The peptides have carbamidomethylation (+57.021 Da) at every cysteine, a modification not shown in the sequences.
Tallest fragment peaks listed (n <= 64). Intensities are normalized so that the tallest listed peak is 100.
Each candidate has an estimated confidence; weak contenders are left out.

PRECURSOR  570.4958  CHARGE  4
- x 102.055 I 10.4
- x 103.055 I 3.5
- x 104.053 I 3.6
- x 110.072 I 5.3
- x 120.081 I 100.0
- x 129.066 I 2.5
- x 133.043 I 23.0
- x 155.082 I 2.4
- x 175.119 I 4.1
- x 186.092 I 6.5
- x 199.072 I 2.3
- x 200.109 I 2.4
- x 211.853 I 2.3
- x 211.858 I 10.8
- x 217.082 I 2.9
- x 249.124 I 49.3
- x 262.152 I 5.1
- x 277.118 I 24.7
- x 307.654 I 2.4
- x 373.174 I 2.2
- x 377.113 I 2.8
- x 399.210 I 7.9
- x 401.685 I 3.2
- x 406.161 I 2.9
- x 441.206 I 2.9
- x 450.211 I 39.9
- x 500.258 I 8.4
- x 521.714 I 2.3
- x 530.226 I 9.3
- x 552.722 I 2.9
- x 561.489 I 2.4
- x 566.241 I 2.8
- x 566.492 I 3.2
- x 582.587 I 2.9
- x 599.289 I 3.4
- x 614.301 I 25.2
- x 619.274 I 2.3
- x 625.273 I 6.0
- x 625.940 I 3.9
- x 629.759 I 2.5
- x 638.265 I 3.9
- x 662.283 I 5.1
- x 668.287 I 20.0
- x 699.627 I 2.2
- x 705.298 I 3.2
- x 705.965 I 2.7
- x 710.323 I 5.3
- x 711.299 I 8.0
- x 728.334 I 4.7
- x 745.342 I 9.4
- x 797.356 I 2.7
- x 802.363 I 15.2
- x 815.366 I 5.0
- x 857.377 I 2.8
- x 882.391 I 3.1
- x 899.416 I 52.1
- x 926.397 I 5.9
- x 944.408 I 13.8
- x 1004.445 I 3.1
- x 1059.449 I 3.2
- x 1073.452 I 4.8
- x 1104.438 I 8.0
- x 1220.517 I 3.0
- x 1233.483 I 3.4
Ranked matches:
  FEEQNRAESECPGMNTHSR | almost certain
Elemental formula: C90H139N31O35S2
Calculated mass: 2277.9491 Da
Error: +2.2 ppm
Cleavages seen: 14 of 18
Source protein: Microphthalmia-associated transcription factor (MITF, O75030)
Residues: 199-217
Organism: Homo sapiens
Annotated peaks: [(102.055, "imm(E)"), (104.053, "imm(M)"), (110.072, "imm(H)"), (120.081, "imm(F)"), (133.043, "imm(C(cam))"), (155.082, "int. PG"), (175.119, "y1"), (199.072, "int. ES-H2O"), (200.109, "y3++"), (217.082, "int. ES"), (249.124, "a2"), (262.152, "y2"), (277.118, "b2"), (307.654, "y5++"), (373.174, "y6++"), (377.113, "int. SEC"), (399.210, "y3"), (401.685, "y7++"), (406.161, "b3"), (441.206, "y8-H2O++"), (450.211, "y8++"), (500.258, "y4"), (521.714, "y9-NH3++"), (530.226, "y9++"), (566.241, "p-NH3++++"), (566.492, "p-NH3++++ isotope"), (582.587, "y15+++"), (614.301, "y5"), (625.273, "y16+++"), (638.265, "y11++"), (668.287, "y17+++"), (711.299, "y18+++"), (745.342, "y6"), (802.363, "y7"), (882.391, "y8-NH3"), (899.416, "y8"), (1004.445, "b8"), (1059.449, "y9"), (1220.517, "b10")]

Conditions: Sample source (organism): Homo sapiens. Recorded for this sample: strain: U2OS; material: cells; extract: SUMO-modified peptides enriched; method: Q Exactive HF, fractionated; fraction: fraction 1. Proteolysis was carried out with trypsin. For these spectra the fragmentation method was HCD.